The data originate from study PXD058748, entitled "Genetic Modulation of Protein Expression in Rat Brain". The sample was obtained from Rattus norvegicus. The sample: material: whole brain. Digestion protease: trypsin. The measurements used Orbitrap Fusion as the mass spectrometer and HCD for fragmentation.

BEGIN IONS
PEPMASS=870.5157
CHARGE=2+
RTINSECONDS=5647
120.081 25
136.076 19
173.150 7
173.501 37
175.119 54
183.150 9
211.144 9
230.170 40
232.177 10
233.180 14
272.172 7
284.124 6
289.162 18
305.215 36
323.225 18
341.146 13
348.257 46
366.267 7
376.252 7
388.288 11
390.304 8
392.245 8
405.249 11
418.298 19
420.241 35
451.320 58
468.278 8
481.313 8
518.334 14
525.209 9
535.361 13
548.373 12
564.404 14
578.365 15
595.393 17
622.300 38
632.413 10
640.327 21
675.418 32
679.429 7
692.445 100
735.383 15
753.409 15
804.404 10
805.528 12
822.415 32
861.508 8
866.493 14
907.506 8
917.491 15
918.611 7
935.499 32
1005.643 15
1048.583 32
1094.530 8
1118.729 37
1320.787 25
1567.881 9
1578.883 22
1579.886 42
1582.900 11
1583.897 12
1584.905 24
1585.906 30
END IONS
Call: (+304.21)-DSDLSLLPPPLLR
Confidence in the match: 99%
Modifications: a TMTpro tag on the N-terminus | Elemental formula: C73[13C]7H135N17[15N]2O23 | Calculated monoisotopic mass: 1739.0154 Da | Precursor mass error: +0.8 ppm | Bond coverage: 8 of 12 | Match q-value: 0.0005 | Residues the ladder does not order: S2-D3, P9-L12
Annotation:
175.119	y1
183.150	internal-LP-CO
211.144	internal-LP
305.215	intact tag
392.245	a1
405.249	internal-LPPP
420.241	b1
481.313	y4-NH3
518.334	internal-PPPLL
578.365	y5-NH3
595.393	y5
622.300	b3
675.418	y6-NH3
692.445	y6
735.383	b4
804.404	b5-H2O
805.528	y7
822.415	b5
861.508	prec-H2O++
907.506	a6
917.491	b6-H2O
918.611	y8
935.499	b6
1005.643	y9
1048.583	b7
1118.729	y10
1320.787	y12